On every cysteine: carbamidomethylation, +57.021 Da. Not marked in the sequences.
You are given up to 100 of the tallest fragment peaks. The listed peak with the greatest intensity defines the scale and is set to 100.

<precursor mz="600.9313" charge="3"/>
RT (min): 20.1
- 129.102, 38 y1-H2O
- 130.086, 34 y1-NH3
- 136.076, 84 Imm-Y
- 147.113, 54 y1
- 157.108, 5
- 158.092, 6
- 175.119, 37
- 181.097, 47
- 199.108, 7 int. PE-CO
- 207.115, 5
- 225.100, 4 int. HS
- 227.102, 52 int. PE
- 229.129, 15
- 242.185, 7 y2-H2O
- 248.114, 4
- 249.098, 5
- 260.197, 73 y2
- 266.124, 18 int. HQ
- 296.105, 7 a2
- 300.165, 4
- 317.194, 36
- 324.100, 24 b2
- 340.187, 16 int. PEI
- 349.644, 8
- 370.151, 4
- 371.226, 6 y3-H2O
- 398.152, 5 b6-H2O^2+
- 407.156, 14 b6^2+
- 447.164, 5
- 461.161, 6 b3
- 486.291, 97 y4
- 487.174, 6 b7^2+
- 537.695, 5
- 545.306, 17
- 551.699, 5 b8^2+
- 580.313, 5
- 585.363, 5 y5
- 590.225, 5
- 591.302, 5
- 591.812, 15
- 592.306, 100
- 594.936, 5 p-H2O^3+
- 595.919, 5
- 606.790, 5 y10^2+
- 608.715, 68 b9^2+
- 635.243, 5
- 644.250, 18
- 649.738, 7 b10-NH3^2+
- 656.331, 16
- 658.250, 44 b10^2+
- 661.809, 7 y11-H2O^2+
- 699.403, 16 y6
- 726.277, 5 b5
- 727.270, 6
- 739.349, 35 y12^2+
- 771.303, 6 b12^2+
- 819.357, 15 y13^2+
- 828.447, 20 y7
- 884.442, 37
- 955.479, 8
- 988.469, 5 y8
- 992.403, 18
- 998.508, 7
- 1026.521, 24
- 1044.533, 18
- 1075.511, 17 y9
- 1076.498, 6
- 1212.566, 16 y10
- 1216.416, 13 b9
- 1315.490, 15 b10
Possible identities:
#1 YCHQHSCENVPEIK [very strong]
Chemical formula: C75H113N23O25S2
Theoretical neutral mass: 1799.7719 Da
Error: +0.1 ppm
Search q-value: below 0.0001
Protein match: Apolipophorins (100120378, A0A7M7G5E8)
Organism: Nasonia vitripennis
Further peaks fit a co-eluting peptide: RLQEEVEAAR, charge 2, m/z 600.82; its peaks: y1 175.119, y3 317.194, y5 545.306, b5 656.331, b7 884.442, b8 955.479, b9 1026.521, y9 1044.533

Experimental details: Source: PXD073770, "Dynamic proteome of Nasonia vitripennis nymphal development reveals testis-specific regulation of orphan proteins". Derived from Nasonia vitripennis. The proteins had been digested by trypsin. The spectra were recorded on Q Exactive HF.